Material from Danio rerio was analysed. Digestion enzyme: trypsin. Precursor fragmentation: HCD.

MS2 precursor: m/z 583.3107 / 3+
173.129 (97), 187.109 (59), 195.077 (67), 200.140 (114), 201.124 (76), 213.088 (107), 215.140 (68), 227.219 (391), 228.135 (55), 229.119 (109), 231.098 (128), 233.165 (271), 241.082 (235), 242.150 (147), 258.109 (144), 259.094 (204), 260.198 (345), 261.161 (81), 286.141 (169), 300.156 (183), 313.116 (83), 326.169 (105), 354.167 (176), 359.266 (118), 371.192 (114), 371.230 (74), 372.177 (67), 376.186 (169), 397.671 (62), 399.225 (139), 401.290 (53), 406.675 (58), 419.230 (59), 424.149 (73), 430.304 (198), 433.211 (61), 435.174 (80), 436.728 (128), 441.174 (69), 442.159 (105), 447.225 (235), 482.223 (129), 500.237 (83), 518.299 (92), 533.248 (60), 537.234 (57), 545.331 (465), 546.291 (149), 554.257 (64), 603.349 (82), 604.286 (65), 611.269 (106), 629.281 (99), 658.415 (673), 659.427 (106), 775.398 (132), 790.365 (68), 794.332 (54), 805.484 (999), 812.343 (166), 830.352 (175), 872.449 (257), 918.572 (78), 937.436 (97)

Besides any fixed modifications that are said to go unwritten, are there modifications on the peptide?
No, none to report.

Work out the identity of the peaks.
* 805.484 = y7
* 658.415 = y6
* 545.331 = y5
* 260.198 = y2
* 233.165 = LF-CO internal
* 241.082 = b2-H2O
* 447.225 = FLDA internal
* 259.094 = b2
* 430.304 = y4
* 300.156 = LDA internal
* 354.167 = b3-H2O
* 830.352 = b7
* 286.141 = DAV internal
* 376.186 = FLD internal
* 812.343 = b7-H2O
* 242.150 = LQ internal
* 258.109 = QE internal
* 399.225 = LDAV internal
* 482.223 = b4-H2O
* 231.098 = a2
* 359.266 = y3
* 371.192 = ELQ internal
* 229.119 = LD internal
* 611.269 = b5-H2O
* 629.281 = b5
* 173.129 = SL-CO internal
* 500.237 = b4
* 261.161 = LF internal
* 918.572 = y8
* 201.124 = SL internal
* 372.177 = b3

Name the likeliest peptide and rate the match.
EELQENSLFLDAVLK, 99%